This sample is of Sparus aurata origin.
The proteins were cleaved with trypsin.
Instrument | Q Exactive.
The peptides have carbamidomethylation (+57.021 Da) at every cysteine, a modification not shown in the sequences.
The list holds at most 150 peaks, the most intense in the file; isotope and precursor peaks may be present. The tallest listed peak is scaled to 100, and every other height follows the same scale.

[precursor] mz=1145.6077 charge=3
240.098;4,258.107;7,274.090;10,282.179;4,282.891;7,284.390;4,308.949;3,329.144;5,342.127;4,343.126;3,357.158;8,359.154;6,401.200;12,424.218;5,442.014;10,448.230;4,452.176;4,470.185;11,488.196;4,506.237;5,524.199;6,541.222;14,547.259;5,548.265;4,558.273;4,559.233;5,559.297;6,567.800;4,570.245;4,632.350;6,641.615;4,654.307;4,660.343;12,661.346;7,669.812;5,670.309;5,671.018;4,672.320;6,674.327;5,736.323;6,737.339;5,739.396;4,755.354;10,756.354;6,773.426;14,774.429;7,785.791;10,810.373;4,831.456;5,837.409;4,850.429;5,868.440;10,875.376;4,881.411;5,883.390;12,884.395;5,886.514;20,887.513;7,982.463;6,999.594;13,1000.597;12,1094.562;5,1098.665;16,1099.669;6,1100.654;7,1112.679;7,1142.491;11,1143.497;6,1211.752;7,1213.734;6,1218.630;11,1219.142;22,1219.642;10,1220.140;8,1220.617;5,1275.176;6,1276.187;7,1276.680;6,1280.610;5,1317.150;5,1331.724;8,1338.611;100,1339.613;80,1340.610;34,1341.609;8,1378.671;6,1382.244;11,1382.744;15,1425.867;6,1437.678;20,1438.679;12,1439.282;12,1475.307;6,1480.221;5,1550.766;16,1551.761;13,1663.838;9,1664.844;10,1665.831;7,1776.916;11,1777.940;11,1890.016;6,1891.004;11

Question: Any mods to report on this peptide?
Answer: None to report.

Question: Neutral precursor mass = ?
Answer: Result 3433.801 Da; calc: (m/z − 1.00728) × 3.

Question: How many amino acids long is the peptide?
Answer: 31 residues in total.

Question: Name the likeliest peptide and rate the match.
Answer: ETEQALTLLPSGPHAILLLVPVCVFTEMEAR (confidence 99%)

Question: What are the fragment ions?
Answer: 240.098 = internal EQ-H2O; 258.107 = internal EQ; 329.144 = internal EQA; 342.127 = b3-H2O; 357.158 = internal PVC; 359.154 = internal TEQ; 470.185 = b4-H2O; 488.196 = b4; 506.237 = y4; 541.222 = b5-H2O; 547.259 = internal PSGPHA; 559.233 = b5; 654.307 = b6-H2O; 669.812 = y11^2; 670.309 = y11^2+i; 672.320 = b6; 736.323 = y6; 755.354 = b7-H2O; 756.354 = b7-H2O+i; 868.440 = b8-H2O; 883.390 = y7; 884.395 = y7+i; 982.463 = y8; 1142.491 = y9; 1143.497 = y9+i; 1218.630 = y22^2; 1219.142 = y22^2+i; 1219.642 = y22^2+2i; 1220.140 = y22^2+3i; 1275.176 = y23^2; 1331.724 = y24^2; 1338.611 = y11; 1339.613 = y11+i; 1340.610 = y11+2i; 1341.609 = y11+3i; 1382.244 = y25^2; 1382.744 = y25^2+i; 1437.678 = y12; 1438.679 = y12+i; 1550.766 = y13; 1551.761 = y13+i; 1663.838 = y14; 1664.844 = y14+i; 1776.916 = y15; 1890.016 = y16; 1891.004 = y16+i

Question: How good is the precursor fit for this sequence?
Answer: Calc. m/z 1145.6069, error +0.7 ppm.

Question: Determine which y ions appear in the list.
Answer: y4, y6, y7, y8, y9, y11, y12, y13, y14, y15, y16, y22, y23, y24 and y25.